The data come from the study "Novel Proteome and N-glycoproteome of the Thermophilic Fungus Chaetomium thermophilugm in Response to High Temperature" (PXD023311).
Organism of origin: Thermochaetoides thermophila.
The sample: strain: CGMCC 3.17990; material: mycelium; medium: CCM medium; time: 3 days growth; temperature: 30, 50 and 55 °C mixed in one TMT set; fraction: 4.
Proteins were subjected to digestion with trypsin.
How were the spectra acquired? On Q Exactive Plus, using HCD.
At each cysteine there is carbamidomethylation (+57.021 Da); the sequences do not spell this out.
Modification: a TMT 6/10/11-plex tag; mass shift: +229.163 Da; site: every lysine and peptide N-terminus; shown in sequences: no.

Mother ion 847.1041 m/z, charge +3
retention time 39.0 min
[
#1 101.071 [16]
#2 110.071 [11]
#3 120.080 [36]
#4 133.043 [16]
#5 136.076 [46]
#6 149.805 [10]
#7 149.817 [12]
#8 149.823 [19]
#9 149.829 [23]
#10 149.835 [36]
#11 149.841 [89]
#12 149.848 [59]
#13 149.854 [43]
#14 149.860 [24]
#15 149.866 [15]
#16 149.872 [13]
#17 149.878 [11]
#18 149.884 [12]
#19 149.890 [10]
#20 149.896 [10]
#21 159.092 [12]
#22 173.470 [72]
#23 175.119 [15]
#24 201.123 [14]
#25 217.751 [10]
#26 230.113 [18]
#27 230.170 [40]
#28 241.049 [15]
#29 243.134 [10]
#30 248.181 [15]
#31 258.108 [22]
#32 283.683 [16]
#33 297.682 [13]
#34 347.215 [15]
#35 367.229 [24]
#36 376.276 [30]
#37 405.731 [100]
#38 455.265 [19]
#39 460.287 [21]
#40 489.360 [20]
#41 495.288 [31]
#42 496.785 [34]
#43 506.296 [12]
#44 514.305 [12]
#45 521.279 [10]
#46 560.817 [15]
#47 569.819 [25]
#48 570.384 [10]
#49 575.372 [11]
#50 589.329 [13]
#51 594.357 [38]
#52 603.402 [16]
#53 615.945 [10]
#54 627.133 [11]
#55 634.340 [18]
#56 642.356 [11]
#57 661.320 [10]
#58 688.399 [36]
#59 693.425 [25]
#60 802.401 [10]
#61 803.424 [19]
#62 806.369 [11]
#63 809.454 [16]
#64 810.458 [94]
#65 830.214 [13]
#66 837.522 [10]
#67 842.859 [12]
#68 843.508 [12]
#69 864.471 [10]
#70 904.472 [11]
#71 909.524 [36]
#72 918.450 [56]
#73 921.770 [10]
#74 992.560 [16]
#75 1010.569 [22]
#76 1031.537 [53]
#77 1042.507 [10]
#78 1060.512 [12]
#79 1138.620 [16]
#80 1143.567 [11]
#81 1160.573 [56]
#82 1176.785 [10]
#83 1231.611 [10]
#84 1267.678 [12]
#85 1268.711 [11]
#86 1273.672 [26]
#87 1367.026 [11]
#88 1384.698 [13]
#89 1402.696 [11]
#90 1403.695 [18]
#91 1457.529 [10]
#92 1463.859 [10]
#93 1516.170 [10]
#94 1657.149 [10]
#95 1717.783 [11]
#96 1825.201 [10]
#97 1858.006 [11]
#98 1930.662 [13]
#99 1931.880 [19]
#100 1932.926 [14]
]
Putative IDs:
1. HQVVN[Deamidated]VTQ[Deamidated]EIEIDDVEALTR - low, 45%
2. HQVVN[Deamidated]VTQEIEIDDVEALTR picked at isotope +1 - low, 45%
3. HQVVNVTQ[Deamidated]EIEIDDVEALTR picked at isotope +1 - very low, 5%
The extra dalton could be deamidation or an isotope peak.
Source protein: Uncharacterized protein (CTHT_0003710, G0RZP6)
Protein's organism: Chaetomium thermophilum
Neutral mass: 2538.290 Da
Marked peaks for the leading candidate: imm Q at 101.071, imm H at 110.071, y1 at 175.119, intact tag at 230.170, b3^2+ at 297.682, b4^2+ at 347.215, b1 at 367.229, y4 at 460.287, b2 at 495.288, y5 at 589.329, b3 at 594.357, y6 at 688.399, b4 at 693.425, y7 at 803.424, y8 at 918.450, y9 at 1031.537, y10 at 1160.573, y11 at 1273.672, y12-H2O at 1384.698, y12 at 1402.696, y12 13C at 1403.695